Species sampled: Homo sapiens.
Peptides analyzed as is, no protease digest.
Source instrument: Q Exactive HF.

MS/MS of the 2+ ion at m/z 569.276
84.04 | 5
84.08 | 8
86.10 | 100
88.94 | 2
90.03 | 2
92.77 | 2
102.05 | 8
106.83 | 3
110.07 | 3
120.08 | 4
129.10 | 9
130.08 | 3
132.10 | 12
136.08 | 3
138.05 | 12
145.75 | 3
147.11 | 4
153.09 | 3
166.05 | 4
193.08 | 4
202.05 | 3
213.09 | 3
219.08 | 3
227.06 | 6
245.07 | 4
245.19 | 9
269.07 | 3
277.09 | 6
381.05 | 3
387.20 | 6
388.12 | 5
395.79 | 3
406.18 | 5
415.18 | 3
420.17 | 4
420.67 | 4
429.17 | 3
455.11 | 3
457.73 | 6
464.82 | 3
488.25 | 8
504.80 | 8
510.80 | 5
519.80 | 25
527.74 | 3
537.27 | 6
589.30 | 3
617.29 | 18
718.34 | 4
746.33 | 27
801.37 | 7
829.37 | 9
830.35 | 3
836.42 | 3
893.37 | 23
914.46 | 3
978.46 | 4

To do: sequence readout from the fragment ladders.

The 2+ precursor ion, m/z 569.276, has neutral mass 1136.537 Da.

b-ion ladder, read starting at the N-terminus, from a single proton (1.007):
b? 387.20: +386.19 = residues left unassigned
b? 488.25: +101.05 = T
b? 617.29: +129.04 = E
b? 746.33: +129.04 = E
b? 893.37: +147.04 = M(+15.99)
Remainder from the last b ion to MH+ minus water: 226.16 = a gap consistent with L/I + L/I

So far the sequence reads [386.19 Da]TEEM[Oxidation][226.16 Da], with masses in place of the unread parts.

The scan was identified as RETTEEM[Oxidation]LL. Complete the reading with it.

RET weighs 386.191, for the gap of 386.19.
LL weighs 226.168, for the gap of 226.16.
Its calculated mass is 1136.538 Da, and the precursor gives 1136.537.

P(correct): 99%
Peaks accounted for: {"y1 +L": 132.10, "y2 +L": 245.19, "b3 +RET": 387.20, "b4 +T": 488.25, "b5 +E": 617.29, "b6 +E": 746.33, "b7 +M[Oxidation]": 893.37, "b7-CH4SO": 829.37, "a5": 589.30, "a6": 718.34, "precursor-CH4SO²⁺": 537.27, "int(EM[Oxidation])": 277.09, "Imm-E-H2O": 84.04, "Imm-L/I": 86.10, "Imm-E": 102.05}